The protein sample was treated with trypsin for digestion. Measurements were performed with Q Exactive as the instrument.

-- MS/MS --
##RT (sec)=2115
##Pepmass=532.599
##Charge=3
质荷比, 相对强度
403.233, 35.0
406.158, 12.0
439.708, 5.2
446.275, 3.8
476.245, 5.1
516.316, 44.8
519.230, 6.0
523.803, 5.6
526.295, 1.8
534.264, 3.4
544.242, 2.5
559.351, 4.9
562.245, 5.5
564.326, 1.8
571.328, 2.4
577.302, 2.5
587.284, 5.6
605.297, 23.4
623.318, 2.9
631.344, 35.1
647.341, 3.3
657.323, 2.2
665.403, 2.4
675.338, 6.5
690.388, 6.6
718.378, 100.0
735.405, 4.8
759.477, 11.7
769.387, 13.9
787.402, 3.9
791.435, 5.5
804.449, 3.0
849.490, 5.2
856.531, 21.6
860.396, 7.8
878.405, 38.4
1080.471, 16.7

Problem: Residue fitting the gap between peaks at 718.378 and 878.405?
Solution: Peak-to-peak difference 160.027; matches cysteine (C) with carbamidomethylation, residue mass 160.031.

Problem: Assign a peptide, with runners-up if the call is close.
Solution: AKFEELC[+57.0215]SDLLDR, probability 99%

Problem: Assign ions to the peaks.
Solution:
403.233 y3+
439.708 b7++
476.245 b4+
516.316 y4+
577.302 a5+
587.284 b5-H2O+
605.297 b5+
631.344 y5+
690.388 a6+
718.378 b6+
860.396 b7-H2O+
878.405 b7+
1080.471 b9+